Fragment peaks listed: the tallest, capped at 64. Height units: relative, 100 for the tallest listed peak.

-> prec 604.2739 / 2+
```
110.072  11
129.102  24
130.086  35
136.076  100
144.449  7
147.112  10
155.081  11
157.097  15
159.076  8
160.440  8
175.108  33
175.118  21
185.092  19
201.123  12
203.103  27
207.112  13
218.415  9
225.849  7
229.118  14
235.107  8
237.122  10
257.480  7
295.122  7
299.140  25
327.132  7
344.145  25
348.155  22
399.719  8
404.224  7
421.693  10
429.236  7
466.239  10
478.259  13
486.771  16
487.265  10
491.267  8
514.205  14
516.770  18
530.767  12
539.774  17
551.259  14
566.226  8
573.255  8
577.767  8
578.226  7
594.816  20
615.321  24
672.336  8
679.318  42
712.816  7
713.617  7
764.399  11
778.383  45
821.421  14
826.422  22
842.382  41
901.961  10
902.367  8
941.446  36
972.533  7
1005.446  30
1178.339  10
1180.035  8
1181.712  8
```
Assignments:
immonium Y 136.076
a2 175.108
y1 175.118
b2-H2O 185.092
b2 203.103
b3-H2O 348.155
y3 404.224
y6^2+ 421.693
y4-CH4SO 487.265
y4 551.259
y5-CH4SO 615.321
y5 679.318
y6-CH4SO 778.383
y6 842.382
y7-CH4SO 941.446
y7 1005.446
First choice: TTYYQM(+15.99)QTR - confident, 99%
Formula: C51H78N14O18S
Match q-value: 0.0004
Source protein: Transcription elongation factor (A0A0F7SML2)
Protein positions: 329-337
Organism: Phaffia rhodozyma
Precursor neutral mass: 1206.533 Da

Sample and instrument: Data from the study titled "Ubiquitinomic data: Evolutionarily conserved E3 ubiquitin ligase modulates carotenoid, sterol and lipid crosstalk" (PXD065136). In terms of species, the sample is from Phaffia rhodozyma. Sample conditions: strain: CBS 6938; material: cells; time: 12 h culture; extract: K-ε-GG ubiquitin remnant peptide enrichment. The sample was digested using trypsin. MS/MS on Q Exactive HF-X, fragmentation by HCD.